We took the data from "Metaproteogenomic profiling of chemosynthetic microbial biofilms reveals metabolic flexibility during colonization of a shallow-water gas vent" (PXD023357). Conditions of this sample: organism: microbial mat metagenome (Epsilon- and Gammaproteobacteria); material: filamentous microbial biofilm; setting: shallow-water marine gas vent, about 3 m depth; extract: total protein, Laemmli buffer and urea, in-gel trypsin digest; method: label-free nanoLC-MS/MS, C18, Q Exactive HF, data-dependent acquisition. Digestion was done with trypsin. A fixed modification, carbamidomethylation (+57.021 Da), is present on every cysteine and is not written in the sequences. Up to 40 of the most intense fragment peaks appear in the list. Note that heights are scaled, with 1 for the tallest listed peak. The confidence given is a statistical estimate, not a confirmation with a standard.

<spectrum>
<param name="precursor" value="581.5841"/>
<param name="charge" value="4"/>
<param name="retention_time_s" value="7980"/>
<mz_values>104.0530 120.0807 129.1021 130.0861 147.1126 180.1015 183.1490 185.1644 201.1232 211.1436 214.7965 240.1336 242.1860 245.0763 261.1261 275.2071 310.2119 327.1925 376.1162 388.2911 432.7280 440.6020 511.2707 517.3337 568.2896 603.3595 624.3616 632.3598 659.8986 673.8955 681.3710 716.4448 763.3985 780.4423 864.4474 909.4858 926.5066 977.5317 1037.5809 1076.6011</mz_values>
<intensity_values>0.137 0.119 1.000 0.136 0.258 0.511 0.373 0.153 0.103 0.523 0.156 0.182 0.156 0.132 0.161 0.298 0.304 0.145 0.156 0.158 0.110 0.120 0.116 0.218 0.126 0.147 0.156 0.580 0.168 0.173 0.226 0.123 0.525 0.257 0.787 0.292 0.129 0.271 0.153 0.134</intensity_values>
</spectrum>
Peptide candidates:
- LM(+15.99)IHGLVEKPIVLTMDELKK 99%
Modifications: oxidation on M2; Molecular formula: C105H183N25O29S2; Calculated mass: 2322.3055 Da; Mass error: +0.8 ppm; Explained intensity: 81%; Measured neutral mass: 2322.307 Da; Order not fixed by the main ion series: L1-M2, I3-H4, P10-I11
Peak assignments:
y1-H2O	129.1021
y7	864.4474
y5	632.3598
y6	763.3985
internal-PI	211.1436
internal-PI-CO	183.1490
b3-CH4SO	310.2119
y2	275.2071
b8	909.4858
y8	977.5317
y1	147.1126
b7	780.4423
b6	681.3710
y4	517.3337
b12++	673.8955
b2	261.1261
y3	388.2911
internal-LK	242.1860
internal-MDE	376.1162
b11++	624.3616
b9	1037.5809
immonium M	104.0530
y1-NH3	130.0861
y9	1076.6011
internal-DE	245.0763
b5	568.2896
b7-CH4SO	716.4448
b4	511.2707
y7++	432.7280